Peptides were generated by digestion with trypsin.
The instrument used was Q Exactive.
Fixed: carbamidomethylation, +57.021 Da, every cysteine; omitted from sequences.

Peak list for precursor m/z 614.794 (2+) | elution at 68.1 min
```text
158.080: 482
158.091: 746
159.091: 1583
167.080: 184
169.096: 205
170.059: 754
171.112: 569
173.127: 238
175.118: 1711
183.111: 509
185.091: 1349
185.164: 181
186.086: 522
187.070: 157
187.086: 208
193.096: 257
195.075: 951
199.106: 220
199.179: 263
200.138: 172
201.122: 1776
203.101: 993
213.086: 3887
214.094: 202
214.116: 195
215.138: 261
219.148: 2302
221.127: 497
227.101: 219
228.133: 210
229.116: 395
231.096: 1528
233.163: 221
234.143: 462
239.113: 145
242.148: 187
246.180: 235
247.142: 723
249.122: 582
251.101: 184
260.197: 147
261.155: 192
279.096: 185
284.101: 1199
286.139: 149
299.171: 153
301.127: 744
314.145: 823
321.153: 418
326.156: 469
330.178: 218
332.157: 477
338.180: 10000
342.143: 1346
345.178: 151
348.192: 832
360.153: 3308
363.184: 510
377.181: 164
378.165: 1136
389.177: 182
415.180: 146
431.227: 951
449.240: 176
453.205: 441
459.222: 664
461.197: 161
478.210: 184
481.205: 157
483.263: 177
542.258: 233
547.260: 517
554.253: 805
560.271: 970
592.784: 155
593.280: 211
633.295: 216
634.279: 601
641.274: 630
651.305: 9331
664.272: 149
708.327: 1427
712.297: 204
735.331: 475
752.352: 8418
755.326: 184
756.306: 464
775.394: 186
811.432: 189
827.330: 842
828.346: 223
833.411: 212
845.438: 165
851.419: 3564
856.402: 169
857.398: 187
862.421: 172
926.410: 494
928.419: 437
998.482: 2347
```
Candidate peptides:
#1 ETFVTPTDYR: 99%
Modified residues: none
Chemical formula: C55H81N13O19
Monoisotopic mass: 1227.5772 Da
Bonds covered: 8 of 9
Residues the ladder does not order: E1-T2
Ion assignments: y(1)-NH3+ (158.091); int TP-CO (171.112); int VT-CO (173.127); y(1)+ (175.118); int VT-H2O (183.111); int TP (199.106); int VT (201.122); a(2)+ (203.101); b(2)-H2O+ (213.086); int FV-CO (219.148); int TF-CO (221.127); b(2)+ (231.096); int FV (247.142); int TF (249.122); int DY-CO (251.101); int DY (279.096); y(2)-NH3+ (321.153); y(5)++ (326.156); int TFV-H2O (330.178); y(2)+ (338.180); int TFV (348.192); b(3)-H2O+ (360.153); b(3)+ (378.165); int TPTD (415.180); y(3)+ (453.205); b(4)-H2O+ (459.222); y(4)+ (554.253); b(5)-H2O+ (560.271); y(5)-H2O+ (633.295); y(5)-NH3+ (634.279); y(5)+ (651.305); y(6)-NH3+ (735.331); y(6)+ (752.352); y(7)-H2O+ (833.411); y(7)+ (851.419); y(8)+ (998.482)